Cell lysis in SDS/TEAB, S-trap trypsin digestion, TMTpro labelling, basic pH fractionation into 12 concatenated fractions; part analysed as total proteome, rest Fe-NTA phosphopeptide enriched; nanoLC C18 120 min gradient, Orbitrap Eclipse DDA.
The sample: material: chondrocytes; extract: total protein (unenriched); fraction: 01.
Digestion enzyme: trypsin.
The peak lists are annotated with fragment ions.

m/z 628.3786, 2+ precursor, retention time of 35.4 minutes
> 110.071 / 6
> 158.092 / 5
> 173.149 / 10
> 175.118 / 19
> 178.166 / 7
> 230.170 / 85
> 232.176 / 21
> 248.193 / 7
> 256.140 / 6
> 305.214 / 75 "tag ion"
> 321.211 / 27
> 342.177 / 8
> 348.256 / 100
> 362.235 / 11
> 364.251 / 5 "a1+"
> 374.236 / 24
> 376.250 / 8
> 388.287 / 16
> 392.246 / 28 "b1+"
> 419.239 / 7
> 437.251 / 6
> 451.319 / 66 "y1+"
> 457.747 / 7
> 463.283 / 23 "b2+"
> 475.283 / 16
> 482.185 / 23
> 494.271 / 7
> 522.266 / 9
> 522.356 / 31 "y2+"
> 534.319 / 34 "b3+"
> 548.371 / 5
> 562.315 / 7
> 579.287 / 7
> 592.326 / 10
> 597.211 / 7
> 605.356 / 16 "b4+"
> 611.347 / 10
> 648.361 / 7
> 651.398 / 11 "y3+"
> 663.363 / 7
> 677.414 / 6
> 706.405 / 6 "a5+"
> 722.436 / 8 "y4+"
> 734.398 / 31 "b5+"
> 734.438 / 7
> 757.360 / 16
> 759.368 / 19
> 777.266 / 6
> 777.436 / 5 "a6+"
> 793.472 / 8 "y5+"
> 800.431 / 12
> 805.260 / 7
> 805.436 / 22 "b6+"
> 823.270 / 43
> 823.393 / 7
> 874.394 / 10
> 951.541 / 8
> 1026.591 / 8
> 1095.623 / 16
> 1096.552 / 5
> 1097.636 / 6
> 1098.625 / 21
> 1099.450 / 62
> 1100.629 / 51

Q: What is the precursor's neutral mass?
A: Using (m/z − 1.00728) × 2, the mass is 1254.743 Da.

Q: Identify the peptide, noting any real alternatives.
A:
  (+304.21)-SAAAEAK(+304.21)	near certain, 99%

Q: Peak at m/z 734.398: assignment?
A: The ion b5+ gives the peak at m/z 734.398; it corresponds to the first 5 residues (SAAAE), charge 1+.

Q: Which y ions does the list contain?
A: y1, y2, y3, y4 and y5.